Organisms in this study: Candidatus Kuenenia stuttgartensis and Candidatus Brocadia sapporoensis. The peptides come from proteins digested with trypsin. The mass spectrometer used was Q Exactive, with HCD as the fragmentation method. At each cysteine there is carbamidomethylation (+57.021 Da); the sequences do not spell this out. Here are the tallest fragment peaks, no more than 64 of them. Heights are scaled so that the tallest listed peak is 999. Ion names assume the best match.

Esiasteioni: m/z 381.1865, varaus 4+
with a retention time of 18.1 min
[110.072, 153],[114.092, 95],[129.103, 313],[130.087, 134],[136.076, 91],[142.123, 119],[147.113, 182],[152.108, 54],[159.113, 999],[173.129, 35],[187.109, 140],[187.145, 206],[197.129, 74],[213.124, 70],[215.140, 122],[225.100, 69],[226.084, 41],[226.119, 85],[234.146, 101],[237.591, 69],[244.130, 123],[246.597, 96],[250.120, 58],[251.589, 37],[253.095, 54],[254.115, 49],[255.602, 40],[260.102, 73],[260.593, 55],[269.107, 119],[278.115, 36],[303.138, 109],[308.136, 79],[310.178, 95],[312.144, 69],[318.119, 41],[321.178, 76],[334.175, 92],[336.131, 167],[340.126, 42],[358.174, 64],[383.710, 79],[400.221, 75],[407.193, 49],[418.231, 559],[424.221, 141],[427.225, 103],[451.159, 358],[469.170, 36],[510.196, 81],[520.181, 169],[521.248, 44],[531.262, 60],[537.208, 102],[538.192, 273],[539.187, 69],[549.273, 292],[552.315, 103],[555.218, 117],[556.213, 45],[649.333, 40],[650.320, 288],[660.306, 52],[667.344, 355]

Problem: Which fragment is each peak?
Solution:
mz,ion
147.113,y1 +K
310.178,y2 +Y
424.221,y3 +N
552.315,y4 +K
667.344,y5 +D
334.175,y5(2+)
383.710,y6(2+) +V
427.225,y7(2+) +S
469.170,b4
129.103,y1-H2O
130.087,y1-NH3
407.193,y3-NH3
649.333,y5-H2O
650.320,y5-NH3
336.131,b3-H2O
451.159,b4-H2O
226.084,b4-H2O(2+)
538.192,b5-H2O
340.126,int SHD
358.174,int DKN
110.072,imm(H)
136.076,imm(Y)

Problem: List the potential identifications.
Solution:
1. ESHDSISVDKNYK | very high

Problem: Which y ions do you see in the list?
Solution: y1, y2, y3, y4, y5, y6 and y7.

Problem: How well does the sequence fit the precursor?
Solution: By calculation the m/z is 381.1850, which means an error of +4.1 ppm.

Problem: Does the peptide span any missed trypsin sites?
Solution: n = 1; after K10.

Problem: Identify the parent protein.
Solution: Small soluble cyt c (naxL, Q1Q7P4, Kuenenia stuttgartiensis), residues 72 to 84.